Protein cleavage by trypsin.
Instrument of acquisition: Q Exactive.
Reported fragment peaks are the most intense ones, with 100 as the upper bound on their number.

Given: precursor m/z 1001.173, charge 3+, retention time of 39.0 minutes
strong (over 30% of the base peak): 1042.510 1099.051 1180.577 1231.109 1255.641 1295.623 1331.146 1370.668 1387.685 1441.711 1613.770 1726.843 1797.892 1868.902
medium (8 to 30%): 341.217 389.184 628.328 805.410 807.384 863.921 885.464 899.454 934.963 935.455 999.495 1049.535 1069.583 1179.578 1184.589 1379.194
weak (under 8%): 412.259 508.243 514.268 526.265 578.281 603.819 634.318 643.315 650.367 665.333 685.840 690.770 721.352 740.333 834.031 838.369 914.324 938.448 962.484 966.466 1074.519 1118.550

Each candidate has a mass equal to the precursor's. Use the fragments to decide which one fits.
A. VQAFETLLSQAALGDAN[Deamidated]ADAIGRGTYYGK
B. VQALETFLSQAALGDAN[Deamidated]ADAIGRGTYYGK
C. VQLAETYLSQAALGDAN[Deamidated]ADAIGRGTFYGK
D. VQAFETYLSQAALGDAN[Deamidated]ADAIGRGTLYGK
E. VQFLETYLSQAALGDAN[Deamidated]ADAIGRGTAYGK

C - VQLAETYLSQAALGDAN[Deamidated]ADAIGRGTFYGK. Matched b and y ions by option: 1 for A, 5 for B, 28 for C, 1 for D and 1 for E.

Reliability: very high, 99%
Fragment annotation: y4 (514.27), y8 (885.46), y10 (1069.58), y11 (1184.59), y12 (1255.64), y12^2 (628.33), y13 (1370.67), y13^2 (685.84), y14 (1441.71), y14^2 (721.35), y16 (1613.77), y16^2 (807.38), y17 (1726.84), y17^2 (863.92), y18 (1797.89), y18^2 (899.45), y19 (1868.90), y19^2 (934.96), y21^2 (1042.51), y22^2 (1099.05), y23^2 (1180.58), y24^2 (1231.11), y25^2 (1295.62), y26^2 (1331.15), y27^2 (1387.69), b3 (341.22), b4 (412.26), b7 (805.41), y27-17^2 (1379.19)